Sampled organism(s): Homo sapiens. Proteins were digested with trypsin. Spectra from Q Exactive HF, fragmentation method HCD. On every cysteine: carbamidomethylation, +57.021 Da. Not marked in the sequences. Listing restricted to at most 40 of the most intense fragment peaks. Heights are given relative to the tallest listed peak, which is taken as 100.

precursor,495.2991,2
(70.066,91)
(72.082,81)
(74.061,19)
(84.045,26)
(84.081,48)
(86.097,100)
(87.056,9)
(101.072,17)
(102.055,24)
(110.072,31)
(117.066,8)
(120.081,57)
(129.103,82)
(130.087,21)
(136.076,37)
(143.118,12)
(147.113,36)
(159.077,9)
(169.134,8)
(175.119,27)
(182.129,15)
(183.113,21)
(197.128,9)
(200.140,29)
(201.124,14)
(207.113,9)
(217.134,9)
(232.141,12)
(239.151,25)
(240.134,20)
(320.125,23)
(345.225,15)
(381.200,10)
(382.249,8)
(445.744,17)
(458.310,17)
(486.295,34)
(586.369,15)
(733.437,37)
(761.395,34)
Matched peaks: y1 +R (175.12) | y2 +G (232.14) | y3 +L (345.23) | y4 +I (458.31) | y5 +Q (586.37) | y6 +F (733.44) | b2-H2O (239.15) | b2-NH3 (240.13) | a1 (101.07) | parent-H2O 2+ (486.30) | Imm-Q-NH3 (84.05) | Imm-K-NH3 (84.08) | Imm-L/I (86.10) | Imm-F (120.08)
Call: QKFQILGR
How sure: 99%
Theoretical neutral mass: 988.5818 Da
Bonds covered: 6 of 7
Protein match: Nucleolar protein 14 (NOP14, P78316)
Order taken from the database: Q1-K2